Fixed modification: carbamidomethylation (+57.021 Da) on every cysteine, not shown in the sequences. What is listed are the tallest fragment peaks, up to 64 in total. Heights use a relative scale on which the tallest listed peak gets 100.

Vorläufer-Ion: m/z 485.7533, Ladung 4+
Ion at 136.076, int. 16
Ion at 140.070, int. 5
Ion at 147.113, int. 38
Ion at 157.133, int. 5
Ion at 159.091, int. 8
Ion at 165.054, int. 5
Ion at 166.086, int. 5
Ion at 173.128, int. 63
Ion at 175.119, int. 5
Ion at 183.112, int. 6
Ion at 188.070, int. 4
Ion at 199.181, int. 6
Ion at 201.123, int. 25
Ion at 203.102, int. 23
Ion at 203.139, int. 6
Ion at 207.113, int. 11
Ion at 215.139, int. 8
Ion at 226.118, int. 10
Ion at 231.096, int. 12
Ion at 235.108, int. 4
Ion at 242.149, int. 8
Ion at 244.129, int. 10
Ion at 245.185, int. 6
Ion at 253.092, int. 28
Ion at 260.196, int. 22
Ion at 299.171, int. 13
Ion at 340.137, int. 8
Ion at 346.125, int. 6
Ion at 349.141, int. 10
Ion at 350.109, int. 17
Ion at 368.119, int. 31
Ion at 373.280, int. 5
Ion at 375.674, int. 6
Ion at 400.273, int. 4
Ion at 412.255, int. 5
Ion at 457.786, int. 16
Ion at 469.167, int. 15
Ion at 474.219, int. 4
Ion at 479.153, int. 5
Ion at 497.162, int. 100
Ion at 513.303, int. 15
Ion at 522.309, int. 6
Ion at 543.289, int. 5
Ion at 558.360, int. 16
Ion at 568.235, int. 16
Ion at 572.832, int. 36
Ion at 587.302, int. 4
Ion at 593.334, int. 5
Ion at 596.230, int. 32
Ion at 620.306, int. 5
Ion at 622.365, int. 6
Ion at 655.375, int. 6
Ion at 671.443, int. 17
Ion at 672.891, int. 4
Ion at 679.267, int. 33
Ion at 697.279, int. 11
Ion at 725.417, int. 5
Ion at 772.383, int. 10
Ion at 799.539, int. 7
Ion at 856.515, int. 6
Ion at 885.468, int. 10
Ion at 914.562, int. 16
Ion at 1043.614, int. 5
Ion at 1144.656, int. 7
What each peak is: y1 (147.113); internal-VT-CO (173.128); internal-VT-H2O (183.112); internal-VT (201.123); internal-TE-CO (203.102); internal-TE (231.096); internal-DK (244.129); b2 (253.092); y2 (260.196); internal-INA (299.171); b6-H2O^2+ (340.137); internal-TED (346.125); b6^2+ (349.141); b3-H2O (350.109); b3 (368.119); y3 (373.280); y7^2+ (400.273); internal-INAL (412.255); y8^2+ (457.786); a4 (469.167); internal-TEDK (474.219); b4-H2O (479.153); b4 (497.162); y9-H2O^2+ (513.303); y9^2+ (522.309); y5 (558.360); a5 (568.235); y10^2+ (572.832); b5 (596.230); y11^2+ (622.365); y6 (671.443); y12^2+ (672.891); b6-H2O (679.267); b6 (697.279); y7 (799.539); y8 (914.562); y9 (1043.614); y10 (1144.656)
Peptide: HDDEVTVTEDKINALIK, probability 99%
Modified residues: none | Formula: C83H138N22O31 | Matched intensity: 80% | Protein: Large ribosomal subunit protein P1 (RPLP1, P05386) | Taxon: Homo sapiens | Precursor neutral mass: 1938.984 Da

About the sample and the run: Species: Homo sapiens. The sample: clinical group: rheumatoid arthritis; material: CD14+ monocytes; treatment: tocilizumab; time: 4 months; method: LC-MS/MS Q Exactive. The experiment used HCD for fragmentation.